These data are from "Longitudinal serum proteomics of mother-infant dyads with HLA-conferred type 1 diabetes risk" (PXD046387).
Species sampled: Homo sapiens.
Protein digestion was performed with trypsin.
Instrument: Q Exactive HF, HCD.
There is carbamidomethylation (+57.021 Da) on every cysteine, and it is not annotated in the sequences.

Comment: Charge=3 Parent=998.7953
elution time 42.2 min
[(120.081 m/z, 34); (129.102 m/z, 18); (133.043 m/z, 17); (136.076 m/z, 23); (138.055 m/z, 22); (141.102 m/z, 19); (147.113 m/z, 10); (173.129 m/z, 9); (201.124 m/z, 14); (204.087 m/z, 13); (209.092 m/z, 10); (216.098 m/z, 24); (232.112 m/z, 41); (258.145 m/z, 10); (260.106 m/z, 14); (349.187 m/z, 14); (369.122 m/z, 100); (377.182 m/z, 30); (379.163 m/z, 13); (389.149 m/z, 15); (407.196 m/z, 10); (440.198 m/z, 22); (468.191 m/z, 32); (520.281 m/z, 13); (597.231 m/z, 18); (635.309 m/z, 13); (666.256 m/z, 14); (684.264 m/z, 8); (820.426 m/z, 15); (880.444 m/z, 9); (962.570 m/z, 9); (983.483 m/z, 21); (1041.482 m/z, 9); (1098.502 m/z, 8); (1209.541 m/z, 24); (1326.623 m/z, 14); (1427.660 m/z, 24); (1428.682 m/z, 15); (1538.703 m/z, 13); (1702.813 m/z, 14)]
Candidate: EPCVESLVSQYFQTVT[Formyl]DYGKDLMEK
P(correct): 0.35
Precursor neutral mass: 2993.364 Da
Assignments: y1+ at 147.113; y3+ at 407.196; y4+ at 520.281; y5+ at 635.309; y7+ at 820.426; y8+ at 983.483; y9+ at 1098.502; y11+ at 1326.623; y12+ at 1427.660; y14+ at 1702.813; y1-H2O+ at 129.102; y2-H2O+ at 258.145; y10-H2O+ at 1209.541; y13-NH3+ at 1538.703; b2-H2O+ at 209.092; b3-H2O+ at 369.122; b4-H2O+ at 468.191; b5-H2O+ at 597.231; b6-H2O+ at 684.264; int SL-CO at 173.129; int SL at 201.124; int SQ at 216.098; int CV-CO at 232.112; int CV at 260.106; int YGK at 349.187; int FQT at 377.182; int SQY at 379.163; int CVE at 389.149; imm. F at 120.081; imm. C(cam) at 133.043; imm. Y at 136.076